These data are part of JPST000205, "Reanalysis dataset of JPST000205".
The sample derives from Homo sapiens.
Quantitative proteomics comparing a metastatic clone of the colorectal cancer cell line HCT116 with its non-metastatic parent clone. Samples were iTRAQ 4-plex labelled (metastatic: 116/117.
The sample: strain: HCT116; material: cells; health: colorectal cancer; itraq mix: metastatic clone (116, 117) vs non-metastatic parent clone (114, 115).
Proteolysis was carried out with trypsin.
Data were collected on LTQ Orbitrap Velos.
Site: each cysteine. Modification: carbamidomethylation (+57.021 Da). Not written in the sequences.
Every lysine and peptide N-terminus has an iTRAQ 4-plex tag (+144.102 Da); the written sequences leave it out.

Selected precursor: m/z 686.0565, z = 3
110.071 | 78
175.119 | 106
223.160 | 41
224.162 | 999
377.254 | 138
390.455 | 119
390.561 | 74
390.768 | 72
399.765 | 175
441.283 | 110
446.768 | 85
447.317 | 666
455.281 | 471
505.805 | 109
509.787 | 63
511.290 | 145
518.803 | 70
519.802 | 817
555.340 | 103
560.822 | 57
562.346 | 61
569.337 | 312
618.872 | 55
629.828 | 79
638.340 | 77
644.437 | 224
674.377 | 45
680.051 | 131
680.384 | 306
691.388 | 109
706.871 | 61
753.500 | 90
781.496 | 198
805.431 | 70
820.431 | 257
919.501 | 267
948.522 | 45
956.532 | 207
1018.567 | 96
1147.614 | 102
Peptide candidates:
1. KLNHQEVVEEDKR	99%
Mods: only the fixed ones
Molecular formula: C80[13C]9H150N25[15N]3O27
Share of listed intensity explained: 82%
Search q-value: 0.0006
Protein: Pre-mRNA-splicing factor SYF2 (SYF2, O95926)
Measured neutral mass: 2055.148 Da
Order not fixed by the main ion series: K1-N3
Marked peaks: y2++ at 224.162 | b6++ at 519.802 | y2 at 447.317 | b5++ at 455.281 | b7++ at 569.337 | precursor-NH3+++ at 680.384 | y6 at 919.501 | y5 at 820.431 | b3 at 644.437 | b4 at 781.496 | b6-NH3++ at 511.290 | precursor-H2O+++ at 680.051 | y4 at 691.388 | y1 at 175.119 | y8 at 1147.614 | y7 at 1018.567 | a4 at 753.500 | b5-NH3++ at 446.768 | y9-NH3++ at 629.828 | imm. H at 110.071 | y9++ at 638.340 | b11++ at 805.431 | y7++ at 509.787 | y10++ at 706.871 | y3 at 562.346 | b7-NH3++ at 560.822 | b8++ at 618.872